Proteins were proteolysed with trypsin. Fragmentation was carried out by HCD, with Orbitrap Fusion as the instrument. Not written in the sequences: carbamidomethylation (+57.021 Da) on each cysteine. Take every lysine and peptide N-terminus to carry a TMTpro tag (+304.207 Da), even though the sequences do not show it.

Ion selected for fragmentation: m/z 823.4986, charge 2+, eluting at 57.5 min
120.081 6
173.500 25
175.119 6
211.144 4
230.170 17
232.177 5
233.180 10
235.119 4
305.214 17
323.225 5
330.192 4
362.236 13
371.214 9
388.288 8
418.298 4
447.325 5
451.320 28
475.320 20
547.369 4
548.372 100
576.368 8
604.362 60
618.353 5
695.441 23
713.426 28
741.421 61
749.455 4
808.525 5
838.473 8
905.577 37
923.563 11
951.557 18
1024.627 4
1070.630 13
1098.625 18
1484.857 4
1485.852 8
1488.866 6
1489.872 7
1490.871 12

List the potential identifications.
- GLEHPLFPK (99%)

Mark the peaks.
120.081 is imm(F), 211.144 is int(PL), 235.119 is int(HP), 305.214 is whole tag, 362.236 is b1, 371.214 is b4²⁺, 447.325 is a2, 451.320 is y1, 475.320 is b2, 548.372 is y2, 576.368 is a3, 604.362 is b3, 695.441 is y3, 713.426 is a4, 741.421 is b4, 808.525 is y4, 838.473 is b5, 905.577 is y5, 923.563 is a6, 951.557 is b6, 1070.630 is a7, 1098.625 is b7

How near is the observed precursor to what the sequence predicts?
The expected m/z is 823.4997, making the error -1.3 ppm.